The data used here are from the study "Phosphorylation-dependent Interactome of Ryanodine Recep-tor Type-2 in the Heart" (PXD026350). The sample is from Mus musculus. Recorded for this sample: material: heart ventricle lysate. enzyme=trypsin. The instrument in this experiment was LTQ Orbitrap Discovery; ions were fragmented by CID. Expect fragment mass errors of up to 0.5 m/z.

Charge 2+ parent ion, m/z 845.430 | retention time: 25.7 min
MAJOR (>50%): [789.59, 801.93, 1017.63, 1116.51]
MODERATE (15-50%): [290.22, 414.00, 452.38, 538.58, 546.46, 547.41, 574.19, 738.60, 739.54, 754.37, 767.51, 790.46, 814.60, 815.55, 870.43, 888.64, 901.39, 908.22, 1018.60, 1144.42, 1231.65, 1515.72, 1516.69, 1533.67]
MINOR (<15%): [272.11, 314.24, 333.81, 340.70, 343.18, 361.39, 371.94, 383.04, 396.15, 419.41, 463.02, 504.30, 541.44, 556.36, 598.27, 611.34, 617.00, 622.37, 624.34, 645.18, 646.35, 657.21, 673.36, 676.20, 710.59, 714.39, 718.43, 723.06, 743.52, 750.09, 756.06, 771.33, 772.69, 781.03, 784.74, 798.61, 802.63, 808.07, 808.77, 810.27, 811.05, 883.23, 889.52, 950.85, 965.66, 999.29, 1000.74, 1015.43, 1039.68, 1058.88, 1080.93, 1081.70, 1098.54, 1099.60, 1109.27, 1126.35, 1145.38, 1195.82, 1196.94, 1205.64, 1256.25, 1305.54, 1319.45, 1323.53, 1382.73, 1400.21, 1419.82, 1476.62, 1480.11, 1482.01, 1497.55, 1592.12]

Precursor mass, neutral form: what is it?
1688.845 Da, i.e. (m/z − 1.00728) × 2.

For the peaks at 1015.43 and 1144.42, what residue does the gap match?
The spacing of 128.99 matches glutamate (E), whose residue mass is 129.04.

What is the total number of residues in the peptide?
The peptide is 15 residues long.

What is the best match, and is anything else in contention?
{"[Carbamidomethyl]-VGGTSDVEVNEKKDR": 0.90}

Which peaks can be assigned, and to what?
- y2-H2O, 272.11
- y2, 290.22
- y4, 546.46
- b6-H2O, 556.36
- b6, 574.19
- b7, 673.36
- y12^2, 710.59
- y14^2, 767.51
- y6-H2O, 771.33
- y6, 789.59
- y6 isotope, 790.46
- y7-H2O, 870.43
- y7, 888.64
- y7 isotope, 889.52
- b9, 901.39
- b10, 1015.43
- y8, 1017.63
- y8 isotope, 1018.60
- y9-H2O, 1098.54
- y9-NH3, 1099.60
- y9, 1116.51
- b11-H2O, 1126.35
- b11, 1144.42
- b11 isotope, 1145.38
- y10, 1231.65
- b13-H2O, 1382.73
- y12, 1419.82
- y13, 1476.62
- b14-H2O, 1497.55
- b14, 1515.72
- b14 isotope, 1516.69
- y14, 1533.67

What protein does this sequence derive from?
60 kDa heat shock protein, mitochondrial (Hspd1, P63038), residues 406 to 420.

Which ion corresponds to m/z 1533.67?
The m/z 1533.67 peak is y14, meaning the last 14 residues (GGTSDVEVNEKKDR), charge 1+.

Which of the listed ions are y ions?
y2, y4, y6, y7, y8, y9, y10, y12, y13 and y14.

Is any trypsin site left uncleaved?
Count: 2. Location: after K12 and K13.